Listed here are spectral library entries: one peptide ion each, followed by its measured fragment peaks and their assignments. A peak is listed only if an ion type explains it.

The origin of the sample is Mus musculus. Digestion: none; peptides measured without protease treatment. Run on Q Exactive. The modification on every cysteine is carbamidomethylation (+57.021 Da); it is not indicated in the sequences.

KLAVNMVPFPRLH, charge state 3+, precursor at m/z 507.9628
104.054	20	M immonium
110.072	8	H immonium
120.081	18	F immonium
143.118	3	int. AV-CO
169.134	1	int. VP-CO
171.113	3	int. AV
197.128	2	int. VP
246.090	3	int. NM
254.161	3	int. PR
261.660	1	y4²⁺
269.160	1	y2
285.155	6	int. AVN
345.160	3	int. VNM
383.720	4	y6²⁺
412.290	4	b4
416.198	5	int. AVNM
498.283	4	int. PFPR
505.282	4	y4-NH3
522.316	29	y4
526.334	18	b5
629.378	23	a6
640.354	8	b6-NH3
657.375	24	b6
669.380	5	y5
749.406	2	y6-NH3
756.447	2	b7
766.435	100	y6
ID confidence: 95%